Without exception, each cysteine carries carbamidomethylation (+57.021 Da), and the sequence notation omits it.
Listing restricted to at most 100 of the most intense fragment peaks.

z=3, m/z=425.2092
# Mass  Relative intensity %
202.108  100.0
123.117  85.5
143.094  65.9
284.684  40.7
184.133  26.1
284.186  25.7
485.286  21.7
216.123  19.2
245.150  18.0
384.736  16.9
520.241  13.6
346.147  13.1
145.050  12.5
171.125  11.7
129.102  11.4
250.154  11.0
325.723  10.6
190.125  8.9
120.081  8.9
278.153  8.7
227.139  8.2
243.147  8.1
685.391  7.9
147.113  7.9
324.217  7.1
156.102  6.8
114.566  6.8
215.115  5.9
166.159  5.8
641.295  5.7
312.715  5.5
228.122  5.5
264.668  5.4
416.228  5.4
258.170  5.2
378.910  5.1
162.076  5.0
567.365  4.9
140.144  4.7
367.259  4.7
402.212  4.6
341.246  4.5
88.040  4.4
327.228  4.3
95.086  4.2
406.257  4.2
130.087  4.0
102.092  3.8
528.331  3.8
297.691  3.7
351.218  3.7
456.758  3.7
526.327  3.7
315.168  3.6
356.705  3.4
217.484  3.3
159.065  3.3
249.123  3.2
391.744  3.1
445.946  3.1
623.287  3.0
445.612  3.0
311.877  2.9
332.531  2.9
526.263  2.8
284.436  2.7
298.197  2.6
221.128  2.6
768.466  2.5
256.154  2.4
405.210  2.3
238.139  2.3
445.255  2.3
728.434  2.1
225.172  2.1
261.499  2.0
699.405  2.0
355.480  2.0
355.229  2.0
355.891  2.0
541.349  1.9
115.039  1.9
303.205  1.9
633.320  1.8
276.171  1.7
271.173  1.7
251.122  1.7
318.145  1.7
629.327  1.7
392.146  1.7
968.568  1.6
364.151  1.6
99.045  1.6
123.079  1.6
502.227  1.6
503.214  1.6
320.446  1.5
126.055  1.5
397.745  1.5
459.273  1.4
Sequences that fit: {"KFEDIDTFMK": "90%"}
Formula: C58H88N12O18S
Error: -0.2 ppm
Intensity explained: 10%
Backbone bonds with an ion: 7 of 9
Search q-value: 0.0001
From protein: Uncharacterized protein (Esi_0003_0221, D7FW46)
Protein positions: 72-81
Neutral mass: 1272.606 Da
Order taken from the database: K1-F2, T7-F8
Fragment annotation: imm D = 88.040, imm F = 120.081, y1-H2O = 129.102, y1-NH3 = 130.087, y1 = 147.113, b2 = 276.171, y2 = 278.153, b3 = 405.210, b4-H2O = 502.227, b4-NH3 = 503.214, b4 = 520.241, y4 = 526.263, y5-H2O = 623.287, b5 = 633.320, y5 = 641.295

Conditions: Sample source (organism): Ectocarpus siliculosus. Conditions of this sample: strain: Ec32; material: histones from isolated nuclei; extract: acid-extracted histones, SDS-PAGE gel band, protease digest. Proteolysis: trypsin. Which instrument and fragmentation? Q Exactive HF-X and HCD.